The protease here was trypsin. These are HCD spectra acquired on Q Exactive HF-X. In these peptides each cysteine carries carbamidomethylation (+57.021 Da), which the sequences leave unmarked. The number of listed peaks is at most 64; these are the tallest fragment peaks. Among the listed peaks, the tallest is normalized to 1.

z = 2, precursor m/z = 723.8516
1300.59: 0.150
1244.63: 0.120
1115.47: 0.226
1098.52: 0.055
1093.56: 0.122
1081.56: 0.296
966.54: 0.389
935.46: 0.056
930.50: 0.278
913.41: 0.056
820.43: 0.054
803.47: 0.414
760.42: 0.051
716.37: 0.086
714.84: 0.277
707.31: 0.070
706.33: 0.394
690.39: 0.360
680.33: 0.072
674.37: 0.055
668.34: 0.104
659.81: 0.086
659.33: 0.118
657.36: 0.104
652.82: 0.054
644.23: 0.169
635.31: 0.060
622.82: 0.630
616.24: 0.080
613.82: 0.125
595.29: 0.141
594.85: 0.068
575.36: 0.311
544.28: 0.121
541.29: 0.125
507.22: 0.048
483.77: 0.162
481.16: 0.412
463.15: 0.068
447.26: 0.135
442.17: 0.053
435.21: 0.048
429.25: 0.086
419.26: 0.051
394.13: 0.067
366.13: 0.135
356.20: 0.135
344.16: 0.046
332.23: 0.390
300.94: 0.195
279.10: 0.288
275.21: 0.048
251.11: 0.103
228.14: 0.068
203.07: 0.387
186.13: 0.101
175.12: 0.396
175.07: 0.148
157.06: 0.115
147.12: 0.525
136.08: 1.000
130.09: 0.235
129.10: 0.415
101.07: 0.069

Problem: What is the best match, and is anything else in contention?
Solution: SDYDYLDKDGKK, very strong

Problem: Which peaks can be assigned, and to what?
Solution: 136.08 Imm-Y | 622.82 y10++ | 147.12 y1 | 129.10 y1-H2O | 803.47 y7 | 481.16 b4 | 332.23 y3 | 966.54 y8 | 203.07 b2 | 690.39 y6 | 575.36 y5 | 1081.56 y9 | 279.10 DY internal | 714.84 p-H2O++ | 130.09 y1-NH3 | 1115.47 b9 | 644.23 b5 | 483.77 y8++ | 1300.59 b11 | 175.07 a2 | 366.13 b3 | 447.26 y4 | 541.29 y9++ | 613.82 y10-H2O++ | 1244.63 y10 | 251.11 DY-CO internal | 186.13 GK internal | 429.25 y4-H2O | 616.24 a5 | 680.33 y11++ | 463.15 b4-H2O | 394.13 DYD internal | 442.17 YDY internal | 275.21 y2

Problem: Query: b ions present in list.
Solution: b2, b3, b4, b5, b9 and b11.

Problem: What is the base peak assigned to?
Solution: Assignment for m/z 136.08: Imm-Y, i.e. the immonium ion of tyrosine.

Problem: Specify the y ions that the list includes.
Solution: y1, y2, y3, y4, y5, y6, y7, y8, y9, y10 and y11.